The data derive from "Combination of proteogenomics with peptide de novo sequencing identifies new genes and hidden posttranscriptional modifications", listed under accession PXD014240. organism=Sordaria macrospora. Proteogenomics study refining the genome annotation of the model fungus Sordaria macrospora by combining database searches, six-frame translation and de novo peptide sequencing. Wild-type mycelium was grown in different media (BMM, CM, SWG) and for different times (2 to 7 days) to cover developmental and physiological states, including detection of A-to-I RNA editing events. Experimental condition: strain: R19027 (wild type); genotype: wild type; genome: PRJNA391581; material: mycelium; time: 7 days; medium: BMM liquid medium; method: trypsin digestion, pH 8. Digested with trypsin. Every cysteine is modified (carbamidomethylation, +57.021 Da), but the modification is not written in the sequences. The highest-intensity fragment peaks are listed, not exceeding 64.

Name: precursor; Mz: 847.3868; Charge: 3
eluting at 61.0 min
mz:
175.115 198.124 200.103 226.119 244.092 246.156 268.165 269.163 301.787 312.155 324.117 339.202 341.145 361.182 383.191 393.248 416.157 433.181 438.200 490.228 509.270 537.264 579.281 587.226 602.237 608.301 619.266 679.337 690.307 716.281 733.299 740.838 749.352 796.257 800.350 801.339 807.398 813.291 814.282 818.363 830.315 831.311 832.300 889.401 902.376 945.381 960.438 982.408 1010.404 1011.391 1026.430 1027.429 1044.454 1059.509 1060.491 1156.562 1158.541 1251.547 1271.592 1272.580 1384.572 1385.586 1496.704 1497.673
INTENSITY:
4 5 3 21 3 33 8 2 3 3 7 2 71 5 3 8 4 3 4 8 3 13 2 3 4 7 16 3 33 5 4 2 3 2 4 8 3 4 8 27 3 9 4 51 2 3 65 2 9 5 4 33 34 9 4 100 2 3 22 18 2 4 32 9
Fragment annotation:
198.124 → int PQ-CO
200.103 → int AQ
226.119 → int PQ
244.092 → int QD
246.156 → y2
268.165 → int PVA
312.155 → int DPV
339.202 → int PVAA
341.145 → int PQD
361.182 → y3
383.191 → int DPVA
416.157 → b4-NH3
433.181 → b4
438.200 → int PQDP
490.228 → y4
537.264 → int PVPQD
602.237 → b5-NH3
608.301 → int PQDPVA
619.266 → b5
690.307 → y6
716.281 → b6-NH3
733.299 → b6
800.350 → y7-H2O
801.339 → y7-NH3
818.363 → y7
830.315 → b7-H2O
831.311 → b7-NH3
889.401 → y8
945.381 → b8
960.438 → y9
1026.430 → b9-H2O
1027.429 → b9-NH3
1044.454 → b9
1059.509 → y10
1156.562 → y11
1251.547 → b11-H2O
1271.592 → y12
1384.572 → b12
1496.704 → y14
Top hit: FNGNWNDPVPQDPVAAQAEEDAR [almost certain, 99%]
Chemical formula: C109H158N32O39 | Monoisotopic mass: 2539.1364 Da | Mass error: +0.9 ppm | Backbone bonds with an ion: 15 of 22 | Protein: MYG1 protein (SMACR_06284, A0A8S9A3L3) | Observed mass: 2539.139 Da